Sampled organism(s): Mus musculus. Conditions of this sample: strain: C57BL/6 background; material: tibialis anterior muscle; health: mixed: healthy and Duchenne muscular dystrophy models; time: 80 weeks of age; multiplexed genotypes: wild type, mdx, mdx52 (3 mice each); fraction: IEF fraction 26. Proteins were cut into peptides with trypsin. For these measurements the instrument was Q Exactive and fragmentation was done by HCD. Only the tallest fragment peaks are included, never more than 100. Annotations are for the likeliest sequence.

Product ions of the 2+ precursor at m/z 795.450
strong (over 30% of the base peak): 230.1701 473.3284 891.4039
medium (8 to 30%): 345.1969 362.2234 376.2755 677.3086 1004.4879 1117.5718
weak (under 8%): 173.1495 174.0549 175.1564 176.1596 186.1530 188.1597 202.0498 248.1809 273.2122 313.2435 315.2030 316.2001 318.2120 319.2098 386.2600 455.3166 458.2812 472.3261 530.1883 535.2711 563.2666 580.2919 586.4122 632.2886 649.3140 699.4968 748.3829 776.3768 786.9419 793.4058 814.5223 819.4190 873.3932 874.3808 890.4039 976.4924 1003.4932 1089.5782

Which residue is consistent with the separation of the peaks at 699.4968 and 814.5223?
A gap of 115.0255 fits aspartate (D), residue mass 115.0269.

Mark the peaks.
{"376.2755": "y1", "473.3284": "y2", "586.4122": "y3", "699.4968": "y4", "814.5223": "y5", "345.1969": "b1", "563.2666": "b2", "677.3086": "b3", "776.3768": "b4", "891.4039": "b5", "1004.4879": "b6", "1117.5718": "b7", "455.3166": "y2-H2O", "873.3932": "b5-H2O", "874.3808": "b5-NH3", "535.2711": "a2", "649.3140": "a3", "748.3829": "a4", "976.4924": "a6", "1089.5782": "a7", "786.9419": "precursor-NH3²⁺", "230.1701": "tag ion"}

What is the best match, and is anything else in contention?
[+229.1629]-DW[+31.9898]NVDLIPK[+229.1629]
Confidence: very likely

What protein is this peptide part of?
Rab GDP dissociation inhibitor alpha (Gdi1, P50396), residues 71 to 79; number of other genes with the same peptide: 1.